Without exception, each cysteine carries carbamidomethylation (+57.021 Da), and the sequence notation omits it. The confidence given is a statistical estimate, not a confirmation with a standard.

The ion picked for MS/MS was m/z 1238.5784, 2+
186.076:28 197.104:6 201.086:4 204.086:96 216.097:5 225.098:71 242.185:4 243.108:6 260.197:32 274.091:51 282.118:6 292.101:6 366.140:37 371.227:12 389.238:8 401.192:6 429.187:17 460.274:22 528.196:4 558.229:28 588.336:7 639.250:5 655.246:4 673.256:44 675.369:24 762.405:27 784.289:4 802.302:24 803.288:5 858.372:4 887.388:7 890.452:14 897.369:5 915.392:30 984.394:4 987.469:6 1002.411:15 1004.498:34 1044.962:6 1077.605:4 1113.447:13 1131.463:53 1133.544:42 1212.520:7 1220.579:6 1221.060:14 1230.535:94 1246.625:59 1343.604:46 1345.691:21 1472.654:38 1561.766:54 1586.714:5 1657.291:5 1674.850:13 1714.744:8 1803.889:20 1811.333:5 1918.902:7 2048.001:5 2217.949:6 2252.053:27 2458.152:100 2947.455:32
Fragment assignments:
a2: 197.104
internal-AE: 201.086
internal-QS: 216.097
b2: 225.098
y2-H2O: 242.185
internal-NQ: 243.108
y2: 260.197
b3: 282.118
y3-H2O: 371.227
y3: 389.238
a4: 401.192
b4: 429.187
y4: 460.274
b5: 558.229
y5: 588.336
b6-H2O: 655.246
b6: 673.256
y6: 675.369
y7: 762.405
b7-H2O: 784.289
b7: 802.302
a8: 887.388
y8: 890.452
b8-H2O: 897.369
b8: 915.392
b9-H2O: 984.394
y9-NH3: 987.469
b9: 1002.411
y9: 1004.498
b10-H2O: 1113.447
b10: 1131.463
y10: 1133.544
b11-H2O: 1212.520
b11: 1230.535
y11: 1246.625
b12: 1343.604
y12: 1345.691
b13: 1472.654
y14: 1561.766
b14: 1586.714
y15: 1674.850
b15: 1714.744
y16: 1803.889
y17: 1918.902
y20: 2252.053
Ranking: {"HSGFEDELSEVLENQSSQAELK": "99%"}
Formula: C104H162N28O42
Precursor mass error: +0.9 ppm
Backbone bonds with an ion: 19 of 21
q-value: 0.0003
Source protein: Chromogranin-A (CHGA, P10645)
Measured neutral mass: 2475.142 Da
Residues whose order the peaks leave open: H1-S2, L21-K22

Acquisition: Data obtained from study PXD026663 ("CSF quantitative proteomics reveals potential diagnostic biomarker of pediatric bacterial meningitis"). Taxonomy: Homo sapiens. The sample: material: cerebrospinal fluid. The digestion used trypsin. Instrument: Q Exactive. Processing: isotope clusters collapsed and converted to charge 1; other peaks left as measured.